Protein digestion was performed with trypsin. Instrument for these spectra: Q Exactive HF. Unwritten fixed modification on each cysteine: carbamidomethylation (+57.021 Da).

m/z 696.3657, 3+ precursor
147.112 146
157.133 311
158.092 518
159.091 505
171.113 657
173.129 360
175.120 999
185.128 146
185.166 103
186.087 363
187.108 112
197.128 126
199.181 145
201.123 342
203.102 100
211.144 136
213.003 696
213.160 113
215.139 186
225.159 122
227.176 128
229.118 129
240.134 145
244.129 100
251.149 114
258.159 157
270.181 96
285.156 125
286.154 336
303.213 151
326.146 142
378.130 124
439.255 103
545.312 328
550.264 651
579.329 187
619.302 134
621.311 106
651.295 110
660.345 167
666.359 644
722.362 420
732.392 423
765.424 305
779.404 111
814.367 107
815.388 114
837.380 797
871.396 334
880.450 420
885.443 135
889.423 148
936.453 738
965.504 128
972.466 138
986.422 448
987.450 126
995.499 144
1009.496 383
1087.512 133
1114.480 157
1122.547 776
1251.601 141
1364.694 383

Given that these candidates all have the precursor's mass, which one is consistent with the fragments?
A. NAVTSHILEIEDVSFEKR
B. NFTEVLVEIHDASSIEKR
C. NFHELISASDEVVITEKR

The answer is NAVTSHILEIEDVSFEKR, option A. Ion matches (b and y): 12 for A, 2 for B and 2 for C.

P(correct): 99%
Ions assigned: y(1) = 175.120, y(5) = 666.359, a(2) = 158.092, y(7) = 880.450, y(11) = 1364.694, y(8) = 1009.496, b(2) = 186.087, y(6) = 765.424, y(4) = 579.329, y(2) = 303.213, internal TSH = 326.146, y(10) = 1251.601, b(9) = 965.504, b(3) = 285.156